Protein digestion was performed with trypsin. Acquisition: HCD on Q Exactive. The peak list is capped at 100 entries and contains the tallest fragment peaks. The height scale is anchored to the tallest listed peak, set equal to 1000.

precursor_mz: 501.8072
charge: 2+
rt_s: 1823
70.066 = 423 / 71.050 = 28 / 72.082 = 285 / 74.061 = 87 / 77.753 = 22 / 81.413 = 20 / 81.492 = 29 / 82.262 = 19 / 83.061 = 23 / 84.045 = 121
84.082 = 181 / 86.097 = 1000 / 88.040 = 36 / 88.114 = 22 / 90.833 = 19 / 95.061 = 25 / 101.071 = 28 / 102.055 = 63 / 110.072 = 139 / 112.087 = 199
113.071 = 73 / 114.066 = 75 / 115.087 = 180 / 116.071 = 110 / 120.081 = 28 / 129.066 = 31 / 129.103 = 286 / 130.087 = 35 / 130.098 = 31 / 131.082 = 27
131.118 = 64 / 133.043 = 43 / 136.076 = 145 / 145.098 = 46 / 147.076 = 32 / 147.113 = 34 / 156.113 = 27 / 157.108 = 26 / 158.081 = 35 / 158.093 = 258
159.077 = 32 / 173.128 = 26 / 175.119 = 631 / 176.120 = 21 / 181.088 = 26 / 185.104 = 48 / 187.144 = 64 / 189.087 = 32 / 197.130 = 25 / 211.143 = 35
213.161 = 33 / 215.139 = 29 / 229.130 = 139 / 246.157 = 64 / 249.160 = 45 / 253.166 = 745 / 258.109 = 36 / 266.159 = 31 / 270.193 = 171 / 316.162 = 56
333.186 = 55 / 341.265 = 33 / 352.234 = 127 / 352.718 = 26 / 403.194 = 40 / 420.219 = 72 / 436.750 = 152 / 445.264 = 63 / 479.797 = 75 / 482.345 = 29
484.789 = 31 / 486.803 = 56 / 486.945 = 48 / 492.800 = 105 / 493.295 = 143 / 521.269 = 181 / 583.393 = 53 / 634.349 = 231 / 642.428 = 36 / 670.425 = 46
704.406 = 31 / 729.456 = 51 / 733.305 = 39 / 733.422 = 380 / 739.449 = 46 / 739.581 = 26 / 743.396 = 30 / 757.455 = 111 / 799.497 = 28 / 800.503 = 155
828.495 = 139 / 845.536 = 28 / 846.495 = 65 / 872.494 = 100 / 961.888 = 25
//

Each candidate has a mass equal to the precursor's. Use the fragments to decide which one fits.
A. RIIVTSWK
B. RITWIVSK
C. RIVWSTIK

Choose A, RIIVTSWK. Ion types: b and y; matched: 10 for A, 4 for B and 5 for C.

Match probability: 0.98
Assignments:
- immonium V, 72.082
- immonium T, 74.061
- immonium K-NH3, 84.082
- immonium L/I, 86.097
- immonium R-NH3, 112.087
- y1-H2O, 129.103
- y1-NH3, 130.087
- y1, 147.113
- b2-NH3, 253.166
- b2, 270.193
- y2-NH3, 316.162
- y2, 333.186
- y3-NH3, 403.194
- y3, 420.219
- b4, 482.345
- parent-H2O++, 492.800
- parent-NH3++, 493.295
- y4, 521.269
- b5, 583.393
- a6, 642.428
- b6, 670.425
- y6, 733.422
- y7-H2O, 828.495
- y7, 846.495